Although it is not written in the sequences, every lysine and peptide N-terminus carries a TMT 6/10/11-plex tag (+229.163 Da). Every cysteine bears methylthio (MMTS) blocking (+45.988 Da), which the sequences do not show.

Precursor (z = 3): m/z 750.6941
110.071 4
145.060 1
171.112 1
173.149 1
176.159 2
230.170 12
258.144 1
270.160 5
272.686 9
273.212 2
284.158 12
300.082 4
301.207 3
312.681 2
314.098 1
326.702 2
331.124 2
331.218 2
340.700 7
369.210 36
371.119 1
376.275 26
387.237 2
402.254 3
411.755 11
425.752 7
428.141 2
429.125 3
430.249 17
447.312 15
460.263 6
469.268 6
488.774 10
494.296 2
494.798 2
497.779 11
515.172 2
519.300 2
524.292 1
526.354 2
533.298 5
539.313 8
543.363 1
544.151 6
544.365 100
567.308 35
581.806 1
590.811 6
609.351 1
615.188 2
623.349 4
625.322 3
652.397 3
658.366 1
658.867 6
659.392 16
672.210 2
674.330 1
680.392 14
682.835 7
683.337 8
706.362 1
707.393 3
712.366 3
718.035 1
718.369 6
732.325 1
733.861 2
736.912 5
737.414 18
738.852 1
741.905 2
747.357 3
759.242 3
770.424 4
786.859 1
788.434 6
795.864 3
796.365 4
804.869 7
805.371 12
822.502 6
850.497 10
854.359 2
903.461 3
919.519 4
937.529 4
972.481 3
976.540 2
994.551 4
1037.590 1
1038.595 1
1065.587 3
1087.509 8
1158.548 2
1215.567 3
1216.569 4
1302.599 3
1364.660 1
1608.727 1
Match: AEHLGLSGADS[Phospho]DEDPAK
Confidence: secure
PTMs: phosphorylation on S11
Calculated monoisotopic mass: 2249.0619 Da
Bonds covered: 16 of 16
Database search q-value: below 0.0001
From protein: Protein cordon-bleu (Cobl, Q5NBX1)
Order not fixed by the main ion series: none
Fragment assignments: y3 (544.365), b5++ (369.210), b3 (567.308), y1 (376.275), b5 (737.414), b2 (430.249), y4 (659.392), y2 (447.312), b4 (680.392), whole tag (230.170), b3++ (284.158), b14-H3PO4++ 13C (805.371), b8++ (497.779), b6 (850.497), b8-H2O++ (488.774), y3++ (272.686), b12-H3PO4++ 13C (683.337), y8-H3PO4 (1087.509), a3 (539.313), b14-H3PO4++ (804.869), b6++ (425.752), b12-H3PO4++ (682.835), b4++ (340.700), b7++ (469.268), b7-H2O++ (460.263), a6 (822.502), y5 (788.434), b10++ (590.811), b9++ (533.298), y5-H2O (770.424), imm. H (110.071), b8 (994.551), b7 (937.529), y10-H3PO4 13C (1216.569), b7-H2O (919.519), b9 (1065.587), y11-H3PO4 (1302.599), y7-H3PO4 (972.481), b13-H3PO4++ (747.357), y10-H3PO4 (1215.567), a4 (652.397), y6 (903.461), b11-H3PO4++ (625.322), b1 (301.207), a2 (402.254), y3-H2O (526.354), y9-H3PO4 (1158.548), internal SGAD (331.124), b8-H2O (976.540), a1 (273.212), b14-H3PO4 (1608.727), a9 13C (1038.595), b12-H3PO4 (1364.660), p-H3PO4+++ (718.035), b10-H2O++ (581.806), internal LG (171.112), internal GLS (258.144), a9 (1037.590), internal SG (145.060), b9-H2O++ (524.292)

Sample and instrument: The sample comes from Mus musculus. Sample conditions: strain: C57BL/6J; material: quadriceps muscle; extract: TiO2 phosphopeptide enrichment (acetyl-lysine flow-through); sex: female; mixed groups: young, aged, aged + Corylin, pooled reference. Enzyme: trypsin. The instrument used was Orbitrap Fusion Lumos.